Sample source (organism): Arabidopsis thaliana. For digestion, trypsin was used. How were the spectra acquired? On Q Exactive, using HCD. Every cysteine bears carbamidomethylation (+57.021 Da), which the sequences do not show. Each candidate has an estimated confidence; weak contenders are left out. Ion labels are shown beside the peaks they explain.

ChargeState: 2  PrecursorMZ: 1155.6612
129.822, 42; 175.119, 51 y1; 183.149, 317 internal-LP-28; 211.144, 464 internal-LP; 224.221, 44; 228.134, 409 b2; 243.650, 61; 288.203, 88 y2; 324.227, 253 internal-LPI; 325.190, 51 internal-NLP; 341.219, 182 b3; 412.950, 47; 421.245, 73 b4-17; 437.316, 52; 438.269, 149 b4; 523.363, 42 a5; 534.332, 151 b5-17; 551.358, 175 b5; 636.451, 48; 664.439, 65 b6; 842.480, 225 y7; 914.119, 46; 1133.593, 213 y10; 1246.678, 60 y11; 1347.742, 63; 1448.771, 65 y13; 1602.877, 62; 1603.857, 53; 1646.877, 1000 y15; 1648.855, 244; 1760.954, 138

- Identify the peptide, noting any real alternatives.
  LNLPILPTTTIGSFPQTVELR
ID confidence: secure

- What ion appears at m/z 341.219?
  Ion: b3. m/z: 341.219. Corresponds to the first 3 residues (LNL), charge 1+.

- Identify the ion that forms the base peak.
  The m/z 1646.877 peak is y15, meaning the last 15 residues (PTTTIGSFPQTVELR), charge 1+.